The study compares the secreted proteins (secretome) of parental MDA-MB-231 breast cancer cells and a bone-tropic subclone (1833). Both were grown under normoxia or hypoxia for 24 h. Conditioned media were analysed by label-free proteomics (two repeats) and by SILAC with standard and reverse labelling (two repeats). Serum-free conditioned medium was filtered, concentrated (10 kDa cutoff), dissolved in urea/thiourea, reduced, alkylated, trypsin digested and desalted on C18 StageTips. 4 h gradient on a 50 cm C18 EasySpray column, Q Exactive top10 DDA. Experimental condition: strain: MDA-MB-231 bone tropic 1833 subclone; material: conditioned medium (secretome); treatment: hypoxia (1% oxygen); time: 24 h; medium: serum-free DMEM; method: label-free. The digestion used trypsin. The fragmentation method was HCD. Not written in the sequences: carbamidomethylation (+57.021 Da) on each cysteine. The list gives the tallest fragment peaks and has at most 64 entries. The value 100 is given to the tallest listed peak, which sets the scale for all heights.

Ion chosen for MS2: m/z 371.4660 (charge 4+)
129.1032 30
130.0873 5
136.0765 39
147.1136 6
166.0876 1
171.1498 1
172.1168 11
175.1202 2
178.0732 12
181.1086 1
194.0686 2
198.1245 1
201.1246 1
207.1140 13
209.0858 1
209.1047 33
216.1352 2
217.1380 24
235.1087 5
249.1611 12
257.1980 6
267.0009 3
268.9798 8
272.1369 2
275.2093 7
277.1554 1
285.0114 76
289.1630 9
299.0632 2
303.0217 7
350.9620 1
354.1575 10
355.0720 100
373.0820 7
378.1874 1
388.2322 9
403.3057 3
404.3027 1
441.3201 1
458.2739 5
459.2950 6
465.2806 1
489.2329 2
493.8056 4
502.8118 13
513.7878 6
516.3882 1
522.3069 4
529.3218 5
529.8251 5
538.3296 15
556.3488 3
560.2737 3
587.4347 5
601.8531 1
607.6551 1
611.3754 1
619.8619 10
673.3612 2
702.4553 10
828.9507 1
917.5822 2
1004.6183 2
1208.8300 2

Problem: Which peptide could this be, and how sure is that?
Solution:
#1 MIYASSKDAIKKK - 0.99

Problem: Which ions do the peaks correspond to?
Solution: y1 (147.1136) | y2 (275.2093) | y3 (403.3057) | y4 (516.3882) | y6 (702.4553) | y8 (917.5822) | y8²⁺ (459.2950) | y9 (1004.6183) | y9²⁺ (502.8118) | y10²⁺ (538.3296) | y11²⁺ (619.8619) | y1-H2O (129.1032) | y1-NH3 (130.0873) | y2-H2O (257.1980) | y9-H2O²⁺ (493.8056) | y10-H2O²⁺ (529.3218) | a2 (217.1380) | internal AIKK (441.3201) | imm Y (136.0765) | y10-H2O²⁺ M+1 (529.8251)

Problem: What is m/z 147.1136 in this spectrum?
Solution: m/z 147.1136 is identified as y1, representing the last residue (K), charge 1+.

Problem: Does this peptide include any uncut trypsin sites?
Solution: No cut occurred after K7, K11 and K12, so the count is 3.

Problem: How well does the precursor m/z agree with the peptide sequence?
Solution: Expected m/z 371.4642; deviation +4.9 ppm.

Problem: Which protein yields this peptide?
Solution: Cofilin-1 (CFL1, P23528), residues 115 to 127; it is shared, with other genes numbering 2.